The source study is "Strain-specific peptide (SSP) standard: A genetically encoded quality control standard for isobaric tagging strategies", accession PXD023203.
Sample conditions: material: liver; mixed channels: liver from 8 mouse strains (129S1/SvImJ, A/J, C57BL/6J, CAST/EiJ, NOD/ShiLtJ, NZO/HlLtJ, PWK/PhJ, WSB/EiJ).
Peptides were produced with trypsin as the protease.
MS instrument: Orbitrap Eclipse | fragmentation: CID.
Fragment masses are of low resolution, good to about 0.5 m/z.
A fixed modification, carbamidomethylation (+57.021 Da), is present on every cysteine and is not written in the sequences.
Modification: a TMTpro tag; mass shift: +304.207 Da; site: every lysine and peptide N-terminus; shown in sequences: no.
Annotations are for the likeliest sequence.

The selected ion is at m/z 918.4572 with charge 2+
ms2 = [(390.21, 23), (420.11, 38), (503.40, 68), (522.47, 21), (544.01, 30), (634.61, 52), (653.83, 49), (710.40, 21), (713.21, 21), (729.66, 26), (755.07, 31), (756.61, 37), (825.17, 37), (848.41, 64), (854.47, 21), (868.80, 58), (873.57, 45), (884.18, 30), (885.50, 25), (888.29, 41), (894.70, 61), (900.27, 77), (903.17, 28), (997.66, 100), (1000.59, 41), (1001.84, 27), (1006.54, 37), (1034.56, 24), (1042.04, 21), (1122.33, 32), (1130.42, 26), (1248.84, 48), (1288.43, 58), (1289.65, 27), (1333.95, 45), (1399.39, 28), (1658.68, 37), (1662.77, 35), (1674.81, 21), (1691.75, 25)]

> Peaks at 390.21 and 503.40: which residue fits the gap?
The spacing comes out at 113.19. That corresponds to leucine or isoleucine (L/I), residue mass 113.08.

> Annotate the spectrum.
y3 = 390.21 | y4 = 503.40 | y8 = 873.57 | y10 = 1130.42 | y12 = 1288.43 | b1 = 420.11 | b7 = 1034.56 | b10 = 1333.95

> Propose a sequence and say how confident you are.
DQSAEQAPSDLSQR, probability 0.99

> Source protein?
Deubiquitinating protein VCPIP1 (Vcpip1, Q8CDG3), residues 1125 to 1138.

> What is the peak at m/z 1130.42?
That's y10 at m/z 1130.42, in other words the last 10 residues (EQAPSDLSQR), charge 1+.

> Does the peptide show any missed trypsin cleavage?
Missed sites: 0.

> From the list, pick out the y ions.
y3, y4, y8, y10 and y12.